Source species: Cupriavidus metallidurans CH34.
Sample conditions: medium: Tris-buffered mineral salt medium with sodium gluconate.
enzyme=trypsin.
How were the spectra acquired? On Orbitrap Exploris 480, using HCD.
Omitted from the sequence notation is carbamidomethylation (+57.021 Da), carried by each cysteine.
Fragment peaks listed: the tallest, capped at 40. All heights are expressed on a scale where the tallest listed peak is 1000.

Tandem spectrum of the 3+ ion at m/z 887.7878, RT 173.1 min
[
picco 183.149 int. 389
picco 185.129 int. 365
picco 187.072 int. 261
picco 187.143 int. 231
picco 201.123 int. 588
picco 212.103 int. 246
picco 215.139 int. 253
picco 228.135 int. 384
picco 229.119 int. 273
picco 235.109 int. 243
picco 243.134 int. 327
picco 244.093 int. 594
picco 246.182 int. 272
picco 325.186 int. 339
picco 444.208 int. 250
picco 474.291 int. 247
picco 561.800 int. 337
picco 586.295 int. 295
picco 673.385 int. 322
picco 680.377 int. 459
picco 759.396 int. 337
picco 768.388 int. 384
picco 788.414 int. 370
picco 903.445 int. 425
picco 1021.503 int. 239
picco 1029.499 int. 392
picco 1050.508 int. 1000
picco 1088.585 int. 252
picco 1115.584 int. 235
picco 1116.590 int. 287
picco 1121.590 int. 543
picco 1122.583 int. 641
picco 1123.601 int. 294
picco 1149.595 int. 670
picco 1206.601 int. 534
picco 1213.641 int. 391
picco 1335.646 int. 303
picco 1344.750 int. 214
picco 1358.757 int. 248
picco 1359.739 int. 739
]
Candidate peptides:
1. SLQDPNIFNIAIEGVFDDAQDIVK	99%
Precursor error: +3.1 ppm; Matched intensity: 56%; Cleavage: one end was not made by the enzyme
Ions assigned:
[
picco 183.149 int. 389 ?
picco 185.129 int. 365 int. IA
picco 187.072 int. 261 int. EG
picco 187.143 int. 231 ?
picco 201.123 int. 588 b2
picco 212.103 int. 246 int. PN
picco 215.139 int. 253 int. IE-CO
picco 228.135 int. 384 int. NI
picco 229.119 int. 273 int. DI
picco 235.109 int. 243 ?
picco 243.134 int. 327 int. IE
picco 244.093 int. 594 int. QD
picco 246.182 int. 272 y2
picco 325.186 int. 339 int. PNI
picco 444.208 int. 250 b4
picco 474.291 int. 247 y4
picco 561.800 int. 337 ?
picco 586.295 int. 295 int. PNIFN
picco 673.385 int. 322 y6
picco 680.377 int. 459 ?
picco 759.396 int. 337 ?
picco 768.388 int. 384 b7
picco 788.414 int. 370 y7
picco 903.445 int. 425 y8
picco 1021.503 int. 239 ?
picco 1029.499 int. 392 b9
picco 1050.508 int. 1000 y9
picco 1088.585 int. 252 ?
picco 1115.584 int. 235 ?
picco 1116.590 int. 287 ?
picco 1121.590 int. 543 ?
picco 1122.583 int. 641 ?
picco 1123.601 int. 294 ?
picco 1149.595 int. 670 ?
picco 1206.601 int. 534 y11
picco 1213.641 int. 391 ?
picco 1335.646 int. 303 y12
picco 1344.750 int. 214 ?
picco 1358.757 int. 248 ?
picco 1359.739 int. 739 ?
]